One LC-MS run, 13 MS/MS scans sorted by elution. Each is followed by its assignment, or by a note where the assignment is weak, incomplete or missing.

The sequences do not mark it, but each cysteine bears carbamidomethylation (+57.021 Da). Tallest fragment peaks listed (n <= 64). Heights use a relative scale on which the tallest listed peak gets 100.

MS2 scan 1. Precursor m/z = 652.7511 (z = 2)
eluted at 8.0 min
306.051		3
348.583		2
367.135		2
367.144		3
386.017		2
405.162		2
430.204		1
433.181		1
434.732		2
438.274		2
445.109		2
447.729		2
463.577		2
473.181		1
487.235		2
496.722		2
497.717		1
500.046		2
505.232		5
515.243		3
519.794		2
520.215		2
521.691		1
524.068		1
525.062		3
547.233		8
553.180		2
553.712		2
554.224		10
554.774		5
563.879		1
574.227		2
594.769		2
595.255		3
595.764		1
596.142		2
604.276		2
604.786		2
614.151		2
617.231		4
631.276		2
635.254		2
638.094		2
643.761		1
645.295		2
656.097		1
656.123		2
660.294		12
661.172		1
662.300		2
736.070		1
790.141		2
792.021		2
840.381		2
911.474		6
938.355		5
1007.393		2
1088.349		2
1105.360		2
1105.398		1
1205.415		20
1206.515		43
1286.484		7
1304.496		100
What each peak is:
mz,ion
660.294,y6
938.355,y8 +PT(ph)
1105.360,y9 +S(ph)
553.180,y9^2+
617.231,y10^2+ +K
367.135,b3 +AKS(ph)
430.204,y4-H2O
840.381,y8-H3PO4
1007.393,y9-H3PO4
1088.349,y9-NH3
547.233,b5-H3PO4
Peptide candidates:
#1 AKS(ph)PT(ph)PDGSER, fairly high, 90%
Calculated mass: 1303.4847 Da
From protein: YTH domain-containing protein 1 (YTHDC1, Q96MU7)
Organism: Homo sapiens

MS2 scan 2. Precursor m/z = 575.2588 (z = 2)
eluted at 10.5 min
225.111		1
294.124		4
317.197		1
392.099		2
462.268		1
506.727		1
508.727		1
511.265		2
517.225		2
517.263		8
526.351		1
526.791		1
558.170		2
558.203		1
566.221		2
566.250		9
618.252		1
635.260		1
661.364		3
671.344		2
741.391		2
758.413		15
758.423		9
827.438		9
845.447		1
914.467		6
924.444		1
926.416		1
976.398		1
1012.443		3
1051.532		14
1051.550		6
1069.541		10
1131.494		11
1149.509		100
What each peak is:
mz,ion
317.197,y3 +AAR
661.364,y7
758.413,y8 +P
1012.443,y10 +SS(ph)
506.727,y10^2+
392.099,b3 +HSS(ph)
741.391,y8-NH3
827.438,y9-H3PO4
914.467,y10-H3PO4
294.124,b3-H3PO4
558.170,b5-H2O
566.250,p-H2O^2+
1149.509,p
Peptide candidates:
#1 HSS(ph)PSGTVAAR, low, 55%
#2 HS(ph)SPSGTVAAR, low, 45%
The peaks do not settle the modification site.
From protein: Adenomatous polyposis coli protein (APC, P25054)
Organism: Homo sapiens

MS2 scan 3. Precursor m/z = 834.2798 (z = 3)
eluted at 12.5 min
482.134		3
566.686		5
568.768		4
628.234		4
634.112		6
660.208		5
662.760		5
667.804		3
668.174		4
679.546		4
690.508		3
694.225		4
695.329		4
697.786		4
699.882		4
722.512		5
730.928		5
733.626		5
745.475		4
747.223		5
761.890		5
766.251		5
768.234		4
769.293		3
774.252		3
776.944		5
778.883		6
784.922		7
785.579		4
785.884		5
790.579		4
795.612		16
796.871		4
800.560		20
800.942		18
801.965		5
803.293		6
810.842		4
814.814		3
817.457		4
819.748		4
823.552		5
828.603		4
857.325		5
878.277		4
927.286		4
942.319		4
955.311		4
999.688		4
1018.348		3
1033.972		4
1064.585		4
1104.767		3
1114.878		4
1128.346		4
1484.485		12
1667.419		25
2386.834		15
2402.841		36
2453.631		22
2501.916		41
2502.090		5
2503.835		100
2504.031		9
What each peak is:
mz,ion
566.686,y9^2+
955.311,y15^2+
766.251,y18^3+ +EEE
1484.485,b12
927.286,b15^2+ +S(ph)SD
878.277,b15-H3PO4^2+
828.603,p-NH3^3+
Peptide candidates:
#1 GFEEEHKDS(ph)DDDS(ph)SDDEQEK, very low, 30%
#2 GFEEEHKDS(ph)DDDSS(ph)DDEQEK, very low, 25%
The peaks do not settle the modification site.

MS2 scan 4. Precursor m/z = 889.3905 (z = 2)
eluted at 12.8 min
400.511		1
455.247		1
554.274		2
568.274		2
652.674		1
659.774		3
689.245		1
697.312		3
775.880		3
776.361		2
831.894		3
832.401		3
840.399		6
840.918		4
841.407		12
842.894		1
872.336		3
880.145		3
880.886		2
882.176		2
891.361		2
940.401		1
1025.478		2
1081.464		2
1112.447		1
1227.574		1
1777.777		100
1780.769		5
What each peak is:
mz,ion
1081.464,y10
568.274,b5
697.312,b6 +E
940.401,b9 +EGG
1112.447,b11 +GD
775.880,y15-H3PO4^2+
840.399,p-H3PO4^2+
1777.777,p
Peptide candidates:
#1 EITSHEEGGGDVS(ph)PRK, fairly high, 90%
Calculated mass: 1776.7680 Da
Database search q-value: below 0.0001
From protein: Isoform 3 of Ligand-dependent corepressor (LCOR, Q96JN0-3)
Organism: Homo sapiens

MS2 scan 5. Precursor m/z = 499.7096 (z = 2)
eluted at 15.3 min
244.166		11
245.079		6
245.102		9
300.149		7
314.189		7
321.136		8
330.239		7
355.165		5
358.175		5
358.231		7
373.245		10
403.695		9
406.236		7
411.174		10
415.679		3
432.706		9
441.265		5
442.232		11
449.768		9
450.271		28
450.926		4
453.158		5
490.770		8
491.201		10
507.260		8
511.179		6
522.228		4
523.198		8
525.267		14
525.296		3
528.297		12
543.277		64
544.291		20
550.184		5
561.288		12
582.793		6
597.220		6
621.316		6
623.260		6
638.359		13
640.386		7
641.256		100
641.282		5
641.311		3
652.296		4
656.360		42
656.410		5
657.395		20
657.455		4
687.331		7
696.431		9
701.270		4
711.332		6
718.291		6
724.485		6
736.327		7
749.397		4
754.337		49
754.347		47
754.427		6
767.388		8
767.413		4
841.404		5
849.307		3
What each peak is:
mz,ion
244.166,y2 +PK
641.256,y5 +TES(ph)
321.136,y5^2+
754.337,y6 +L
245.079,b2 +DE
442.232,y4-H3PO4
543.277,y5-H3PO4
656.360,y6-H3PO4
736.327,y6-H2O
491.201,p-NH3^2+
511.179,int(LTES(ph))
Peptide candidates:
#1 DELTES(ph)PK, fairly high, 85%
Calculated mass: 997.4005 Da
From protein: SERPINE1 mRNA-binding protein 1 (SERBP1, Q8NC51)
Organism: Homo sapiens

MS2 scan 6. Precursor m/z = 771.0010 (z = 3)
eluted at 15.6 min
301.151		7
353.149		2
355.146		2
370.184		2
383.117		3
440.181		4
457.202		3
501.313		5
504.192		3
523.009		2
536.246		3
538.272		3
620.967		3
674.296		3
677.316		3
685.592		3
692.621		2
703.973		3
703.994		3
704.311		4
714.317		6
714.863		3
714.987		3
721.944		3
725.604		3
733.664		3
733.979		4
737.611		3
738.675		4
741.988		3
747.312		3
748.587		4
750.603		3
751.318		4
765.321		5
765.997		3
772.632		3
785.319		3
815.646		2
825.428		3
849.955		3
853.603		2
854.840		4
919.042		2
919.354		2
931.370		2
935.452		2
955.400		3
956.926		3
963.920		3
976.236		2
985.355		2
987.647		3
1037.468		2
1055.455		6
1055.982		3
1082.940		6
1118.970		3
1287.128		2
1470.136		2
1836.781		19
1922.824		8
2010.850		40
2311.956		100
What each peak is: nothing assigned
Peptide candidates: not identified

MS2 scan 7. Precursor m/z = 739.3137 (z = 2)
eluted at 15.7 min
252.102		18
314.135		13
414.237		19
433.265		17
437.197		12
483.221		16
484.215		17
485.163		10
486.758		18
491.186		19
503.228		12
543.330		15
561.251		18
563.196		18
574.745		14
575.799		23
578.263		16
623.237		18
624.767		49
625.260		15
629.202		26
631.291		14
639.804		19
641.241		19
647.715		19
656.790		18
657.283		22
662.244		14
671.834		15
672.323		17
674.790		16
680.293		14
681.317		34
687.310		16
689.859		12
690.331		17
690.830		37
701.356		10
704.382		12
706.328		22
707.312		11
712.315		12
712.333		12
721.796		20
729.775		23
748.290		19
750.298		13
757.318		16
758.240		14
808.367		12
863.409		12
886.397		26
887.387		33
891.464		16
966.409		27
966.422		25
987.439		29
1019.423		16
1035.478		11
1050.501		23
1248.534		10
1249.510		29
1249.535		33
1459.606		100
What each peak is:
mz,ion
712.333,y6
886.397,y8 +SS
987.439,y9 +T
1248.534,y11 +TC
624.767,y11^2+
491.186,b4
966.422,b9
414.237,y4-H3PO4
639.804,y12-H3PO4^2+
680.293,y12-NH3^2+
314.135,b3-NH3
662.244,b6-NH3
748.290,b7-H2O
690.331,p-H3PO4^2+
Peptide candidates:
#1 TQTCTSSSLS(ph)PTK, medium, 75%
#2 TQTCTSSSLSPT(ph)K, very low, 20%
The peaks do not settle the modification site.
From protein: E3 ubiquitin-protein ligase TRIM8 (TRIM8, Q9BZR9)
Organism: Homo sapiens

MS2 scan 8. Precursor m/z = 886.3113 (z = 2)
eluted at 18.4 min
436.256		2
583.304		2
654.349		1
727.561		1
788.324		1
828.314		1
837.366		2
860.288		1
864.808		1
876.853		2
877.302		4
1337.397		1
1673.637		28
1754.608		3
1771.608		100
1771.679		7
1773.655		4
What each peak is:
mz,ion
583.304,y5
654.349,y6 +A
877.302,p-H2O^2+
1771.608,p
Peptide candidates:
#1 T(ph)HSDAS(ph)DDEAFTTSK, very low, 20%
#2 THS(ph)DAS(ph)DDEAFTTSK, very low, 20%
#3 T(ph)HS(ph)DASDDEAFTTSK, very low, 15%
The peaks do not settle the modification site.

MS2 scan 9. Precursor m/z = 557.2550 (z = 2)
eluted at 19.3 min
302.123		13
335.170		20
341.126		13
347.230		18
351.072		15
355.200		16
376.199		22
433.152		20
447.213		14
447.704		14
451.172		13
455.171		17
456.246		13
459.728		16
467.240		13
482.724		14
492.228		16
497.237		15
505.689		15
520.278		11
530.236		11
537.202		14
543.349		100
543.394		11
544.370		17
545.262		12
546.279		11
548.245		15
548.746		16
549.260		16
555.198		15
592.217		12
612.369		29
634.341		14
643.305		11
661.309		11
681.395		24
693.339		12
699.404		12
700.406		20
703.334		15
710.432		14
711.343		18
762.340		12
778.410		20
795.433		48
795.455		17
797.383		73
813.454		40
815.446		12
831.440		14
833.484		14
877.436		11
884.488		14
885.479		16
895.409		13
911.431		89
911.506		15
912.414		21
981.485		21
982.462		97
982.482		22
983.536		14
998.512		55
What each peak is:
mz,ion
347.230,y3 +LSK
543.349,y5 +PV
797.383,y7 +SS(ph)
911.431,y8 +N
982.462,y9 +A
612.369,y6-H3PO4
699.404,y7-H3PO4
813.454,y8-H3PO4
447.213,y8-H2O^2+
447.704,y8-NH3^2+
884.488,y9-H3PO4
548.245,p-H2O^2+
548.746,p-NH3^2+
Peptide candidates:
#1 MANSS(ph)PVLSK, fairly high, 95%
Calculated mass: 1112.4937 Da
From protein: Pre-mRNA-splicing factor CWC25 homolog (CWC25, Q9NXE8)
Organism: Homo sapiens

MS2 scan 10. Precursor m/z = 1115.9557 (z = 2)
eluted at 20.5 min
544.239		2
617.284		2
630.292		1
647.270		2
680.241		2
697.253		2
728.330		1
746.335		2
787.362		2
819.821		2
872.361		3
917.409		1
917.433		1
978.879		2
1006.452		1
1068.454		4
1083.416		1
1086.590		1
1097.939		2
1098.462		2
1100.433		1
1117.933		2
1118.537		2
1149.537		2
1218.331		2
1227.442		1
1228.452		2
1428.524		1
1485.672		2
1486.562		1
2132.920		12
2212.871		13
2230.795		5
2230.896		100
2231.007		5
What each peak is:
mz,ion
697.253,y5
1083.416,y9
1227.442,y11 +SG
1428.524,y13 +NS
647.270,b6
746.335,b7 +V
917.409,b9 +GN
680.241,y5-NH3
819.821,y16-NH3^2+
728.330,b7-H2O
2230.896,p
Peptide candidates:
#1 EVMESAVGNSSGSGQNEES(ph)PR, medium, 65%
#2 EVMESAVGNSSGS(ph)GQNEESPR, very low, 15%
#3 EVMESAVGNSS(ph)GSGQNEESPR, very low, 5%
The peaks do not settle the modification site.
From protein: F-box only protein 28 (FBXO28, Q9NVF7)
Organism: Homo sapiens

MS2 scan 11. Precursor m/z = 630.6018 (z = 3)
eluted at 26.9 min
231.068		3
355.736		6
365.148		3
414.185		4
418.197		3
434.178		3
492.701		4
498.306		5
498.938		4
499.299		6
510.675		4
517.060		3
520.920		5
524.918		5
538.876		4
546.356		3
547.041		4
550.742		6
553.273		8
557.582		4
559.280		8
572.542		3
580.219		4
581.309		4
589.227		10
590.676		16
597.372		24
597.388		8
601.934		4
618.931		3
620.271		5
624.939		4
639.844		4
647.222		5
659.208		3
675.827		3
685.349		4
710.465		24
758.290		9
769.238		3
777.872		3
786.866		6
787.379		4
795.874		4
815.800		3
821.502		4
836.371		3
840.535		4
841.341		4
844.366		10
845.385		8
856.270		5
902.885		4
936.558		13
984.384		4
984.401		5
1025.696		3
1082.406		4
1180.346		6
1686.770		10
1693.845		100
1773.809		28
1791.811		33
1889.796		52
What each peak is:
mz,ion
498.306,y4
597.372,y5 +V
710.465,y6 +L
355.736,y6^2+
936.558,y8 +PE
786.866,y13^2+
844.366,y14^2+ +D
1180.346,b10
590.676,b10^2+
647.222,b11^2+ +L
815.800,b14^2+ +VTH
821.502,y7-H2O
769.238,b7-H2O
856.270,b8-H3PO4
624.939,p-NH3^3+
1889.796,p
Peptide candidates:
#1 SDDSKS(ph)SS(ph)PELVTHLK, very low, 20%
#2 SDDS(ph)KSSS(ph)PELVTHLK, very low, 20%
#3 SDDSKSS(ph)S(ph)PELVTHLK, very low, 15%
#4 SDDS(ph)KS(ph)SSPELVTHLK, very low, 10%
The peaks do not settle the modification site.

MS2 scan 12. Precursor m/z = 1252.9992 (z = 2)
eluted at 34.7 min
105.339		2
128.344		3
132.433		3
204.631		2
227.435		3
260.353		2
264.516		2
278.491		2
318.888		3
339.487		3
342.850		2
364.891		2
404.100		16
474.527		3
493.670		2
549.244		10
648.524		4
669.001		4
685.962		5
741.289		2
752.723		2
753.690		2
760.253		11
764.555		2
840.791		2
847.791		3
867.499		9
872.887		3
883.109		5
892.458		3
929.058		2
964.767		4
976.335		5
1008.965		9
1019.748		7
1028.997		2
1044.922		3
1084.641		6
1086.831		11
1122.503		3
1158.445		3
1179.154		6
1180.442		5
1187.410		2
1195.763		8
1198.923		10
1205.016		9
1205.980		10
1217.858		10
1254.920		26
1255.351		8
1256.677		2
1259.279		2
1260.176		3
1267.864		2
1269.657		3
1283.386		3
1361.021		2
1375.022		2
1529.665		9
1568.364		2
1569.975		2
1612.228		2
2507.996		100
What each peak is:
mz,ion
549.244,y5
1529.665,y13
760.253,b6
976.335,b8 +SE
1180.442,y20-NH3^2+
Peptide candidates:
#1 KDSEGY(ph)SESPDLEFEYADTDK, low, 50%
#2 KDS(ph)EGYSESPDLEFEYADTDK, very low, 10%
The peaks do not settle the modification site.

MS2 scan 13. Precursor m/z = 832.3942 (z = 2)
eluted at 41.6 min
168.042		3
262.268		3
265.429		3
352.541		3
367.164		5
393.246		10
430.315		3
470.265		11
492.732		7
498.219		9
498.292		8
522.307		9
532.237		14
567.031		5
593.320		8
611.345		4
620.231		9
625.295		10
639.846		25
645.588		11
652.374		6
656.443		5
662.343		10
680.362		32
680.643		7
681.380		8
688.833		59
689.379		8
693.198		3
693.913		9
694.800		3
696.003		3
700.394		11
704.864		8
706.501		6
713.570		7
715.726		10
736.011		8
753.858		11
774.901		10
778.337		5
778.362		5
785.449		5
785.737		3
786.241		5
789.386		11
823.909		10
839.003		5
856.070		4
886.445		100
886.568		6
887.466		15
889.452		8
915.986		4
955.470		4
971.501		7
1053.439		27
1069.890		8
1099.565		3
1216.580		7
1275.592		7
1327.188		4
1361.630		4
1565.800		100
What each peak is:
mz,ion
789.386,y7
886.445,y8 +P
1053.439,y9 +S(ph)
688.833,y12^2+ +PLL
611.345,b6
778.337,b7 +S(ph)
1216.580,b11
955.470,y9-H3PO4
639.846,y12-H3PO4^2+
367.164,b4-H2O
593.320,b6-H2O
680.362,b7-H3PO4
971.501,b10-H3PO4
625.295,int(PPPFGE)
Peptide candidates:
#1 ASEPLLS(ph)PPPFGESR, fairly high, 90%
Calculated mass: 1662.7655 Da
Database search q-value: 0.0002
From protein: Histone-lysine N-methyltransferase 2D (KMT2D, O14686)
Organism: Homo sapiens

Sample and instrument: The sample material stems from Homo sapiens. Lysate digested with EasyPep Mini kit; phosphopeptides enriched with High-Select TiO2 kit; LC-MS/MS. Conditions of this sample: strain: HEK293T; material: cell lysate; extract: TiO2 phosphopeptide enrichment; genotype: GFP only (control). The proteins underwent trypsin digestion.